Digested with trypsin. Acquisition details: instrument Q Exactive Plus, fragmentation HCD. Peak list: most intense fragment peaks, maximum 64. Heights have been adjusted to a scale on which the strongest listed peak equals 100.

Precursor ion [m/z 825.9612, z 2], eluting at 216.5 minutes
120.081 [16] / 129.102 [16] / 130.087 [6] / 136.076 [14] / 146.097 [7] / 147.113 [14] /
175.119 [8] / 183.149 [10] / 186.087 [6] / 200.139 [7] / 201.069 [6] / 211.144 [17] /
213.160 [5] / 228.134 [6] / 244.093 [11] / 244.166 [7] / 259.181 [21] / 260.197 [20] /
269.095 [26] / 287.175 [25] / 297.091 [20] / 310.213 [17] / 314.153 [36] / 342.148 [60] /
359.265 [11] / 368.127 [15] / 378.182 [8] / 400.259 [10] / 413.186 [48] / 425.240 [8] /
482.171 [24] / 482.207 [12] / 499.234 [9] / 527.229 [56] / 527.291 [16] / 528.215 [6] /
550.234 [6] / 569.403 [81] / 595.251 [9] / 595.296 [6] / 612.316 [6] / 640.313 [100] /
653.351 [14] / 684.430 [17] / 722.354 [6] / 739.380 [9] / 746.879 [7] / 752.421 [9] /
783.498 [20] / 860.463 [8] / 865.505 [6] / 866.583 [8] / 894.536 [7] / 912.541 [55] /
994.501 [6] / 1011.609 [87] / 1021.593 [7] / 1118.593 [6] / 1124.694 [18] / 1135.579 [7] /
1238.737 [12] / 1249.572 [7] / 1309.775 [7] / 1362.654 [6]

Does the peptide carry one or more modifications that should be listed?
Yes - N-ethylmaleimide on C1.

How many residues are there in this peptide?
Length: 14 residues.

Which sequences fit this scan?
#1 C[+125.0477]LANIVEVDPLVLK (0.99)

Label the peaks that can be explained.
y1-H2O+ 129.102 | y1-NH3+ 130.087 | y1+ 147.113 | int. PL-CO 183.149 | int. AN 186.087 | int. NI-CO 200.139 | a1+ 201.069 | int. PL 211.144 | int. IV 213.160 | int. NI 228.134 | y2+ 260.197 | int. PLV 310.213 | a2+ 314.153 | b2+ 342.148 | y3+ 359.265 | b3+ 413.186 | int. VDPL 425.240 | a4+ 499.234 | b4+ 527.229 | y5+ 569.403 | a5+ 612.316 | b5+ 640.313 | y6+ 684.430 | b6-NH3+ 722.354 | b6+ 739.380 | y7+ 783.498 | y8-H2O+ 894.536 | y8+ 912.541 | y9+ 1011.609 | y10+ 1124.694 | y11+ 1238.737 | y12+ 1309.775